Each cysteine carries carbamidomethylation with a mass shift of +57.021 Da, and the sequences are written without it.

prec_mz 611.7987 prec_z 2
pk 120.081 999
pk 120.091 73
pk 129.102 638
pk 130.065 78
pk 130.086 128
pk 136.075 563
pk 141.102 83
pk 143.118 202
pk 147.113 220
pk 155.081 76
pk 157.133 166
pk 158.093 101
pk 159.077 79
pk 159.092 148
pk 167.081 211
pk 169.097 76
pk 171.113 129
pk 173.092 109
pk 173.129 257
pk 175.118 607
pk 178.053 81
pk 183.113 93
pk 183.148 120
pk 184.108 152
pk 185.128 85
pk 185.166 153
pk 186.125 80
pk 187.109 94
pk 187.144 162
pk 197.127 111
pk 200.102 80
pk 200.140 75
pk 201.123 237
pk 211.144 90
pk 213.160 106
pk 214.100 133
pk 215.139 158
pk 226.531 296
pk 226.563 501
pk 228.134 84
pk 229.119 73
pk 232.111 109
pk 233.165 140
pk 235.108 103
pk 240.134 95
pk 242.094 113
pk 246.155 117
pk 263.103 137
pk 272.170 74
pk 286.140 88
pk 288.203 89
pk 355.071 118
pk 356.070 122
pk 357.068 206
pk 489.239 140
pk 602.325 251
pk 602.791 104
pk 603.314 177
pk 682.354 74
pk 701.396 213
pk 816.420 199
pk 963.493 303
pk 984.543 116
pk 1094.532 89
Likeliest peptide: QMFDVIENAR [99%]
Modifications: none
Elemental formula: C52H83N15O17S
Calculated monoisotopic mass: 1221.5812 Da
Share of listed intensity explained: 30%
Measured neutral mass: 1221.583 Da
Order not fixed by the main ion series: E7-N8
Interpreted peaks:
- 120.081: Imm-F
- 158.093: y1-NH3
- 175.118: y1
- 232.111: a2
- 242.094: b2-H2O
- 246.155: y2
- 489.239: y4
- 602.325: y5
- 602.791: prec-H2O(2+)
- 701.396: y6
- 816.420: y7
- 963.493: y8
- 1094.532: y9

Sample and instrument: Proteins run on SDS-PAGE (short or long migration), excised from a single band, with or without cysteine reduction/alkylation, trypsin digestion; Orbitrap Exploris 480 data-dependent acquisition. Experimental condition: material: tomb wall material. The proteins were cleaved with trypsin. Tandem mass spectra were obtained on Orbitrap Exploris 480.